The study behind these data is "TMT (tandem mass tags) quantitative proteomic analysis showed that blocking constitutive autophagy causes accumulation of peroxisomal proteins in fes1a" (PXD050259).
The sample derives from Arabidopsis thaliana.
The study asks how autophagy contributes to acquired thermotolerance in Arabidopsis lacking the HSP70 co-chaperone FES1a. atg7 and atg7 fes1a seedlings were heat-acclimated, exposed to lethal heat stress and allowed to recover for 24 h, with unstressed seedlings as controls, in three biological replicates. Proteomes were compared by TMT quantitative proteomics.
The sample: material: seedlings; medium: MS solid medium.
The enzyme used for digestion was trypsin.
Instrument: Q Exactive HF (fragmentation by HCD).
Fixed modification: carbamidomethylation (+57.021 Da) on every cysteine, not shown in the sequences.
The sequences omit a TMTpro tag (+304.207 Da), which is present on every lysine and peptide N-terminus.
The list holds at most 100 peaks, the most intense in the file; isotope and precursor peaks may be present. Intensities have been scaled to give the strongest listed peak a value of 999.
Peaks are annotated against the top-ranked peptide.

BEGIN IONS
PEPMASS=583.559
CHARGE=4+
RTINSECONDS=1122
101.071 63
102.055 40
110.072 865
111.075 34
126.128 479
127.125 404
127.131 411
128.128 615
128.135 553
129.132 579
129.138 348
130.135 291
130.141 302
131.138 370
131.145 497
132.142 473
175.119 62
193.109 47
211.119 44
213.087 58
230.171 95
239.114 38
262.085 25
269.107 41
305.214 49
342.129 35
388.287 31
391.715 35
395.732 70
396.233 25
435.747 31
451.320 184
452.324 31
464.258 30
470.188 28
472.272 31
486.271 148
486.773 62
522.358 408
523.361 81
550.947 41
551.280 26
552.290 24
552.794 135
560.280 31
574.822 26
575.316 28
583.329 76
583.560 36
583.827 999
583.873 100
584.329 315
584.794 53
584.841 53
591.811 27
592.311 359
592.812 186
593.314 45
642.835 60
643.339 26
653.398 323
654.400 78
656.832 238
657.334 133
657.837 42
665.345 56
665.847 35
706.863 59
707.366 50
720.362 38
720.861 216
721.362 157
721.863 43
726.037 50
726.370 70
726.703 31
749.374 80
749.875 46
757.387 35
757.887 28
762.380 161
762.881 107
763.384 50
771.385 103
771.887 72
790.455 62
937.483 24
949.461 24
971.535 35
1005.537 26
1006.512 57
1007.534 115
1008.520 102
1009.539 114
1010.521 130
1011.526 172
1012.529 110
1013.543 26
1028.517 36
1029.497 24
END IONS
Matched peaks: 451.320 y1+; 522.358 y2+; 653.398 y3+; 790.455 y4+; 395.732 y4++; 435.747 b5++; 971.535 b6+; 486.271 b6++; 592.311 b8++; 656.832 b9++; 720.861 b10++; 771.385 b11++; 560.280 b12+++; 391.715 b4-NH3++; 762.380 b11-H2O++; 583.560 p++++; 211.119 int(TH-CO); 213.087 int(PD); 239.114 int(TH); 269.107 int(HM); 342.129 int(PDE); 470.188 int(PDEQ); 101.071 imm. Q; 102.055 imm. E; 110.072 imm. H; 305.214 intact tag; 126.128 tag reporter; 127.125 tag reporter; 127.131 tag reporter; 128.128 tag reporter; 128.135 tag reporter; 129.132 tag reporter; 129.138 tag reporter; 130.135 tag reporter; 130.141 tag reporter; 131.138 tag reporter; 131.145 tag reporter; 132.142 tag reporter; 111.075 imm. H isotope; 396.233 y4++ isotope; 452.324 y1+ isotope; 486.773 b6++ isotope; 523.361 y2+ isotope; 592.812 b8++ isotope; 593.314 b8++ 2nd isotope; 654.400 y3+ isotope; 657.334 b9++ isotope; 657.837 b9++ 2nd isotope; 721.362 b10++ isotope; 721.863 b10++ 2nd isotope; 762.881 b11-H2O++ isotope; 763.384 b11-H2O++ 2nd isotope; 771.887 b11++ isotope
Assignment: RHNSATPDEQTHMAK
Reliability: very high, 99%
PTMs: only the fixed ones | Monoisotopic mass: 2330.2047 Da | Intensity explained: 73% | Precursor neutral mass: 2330.207 Da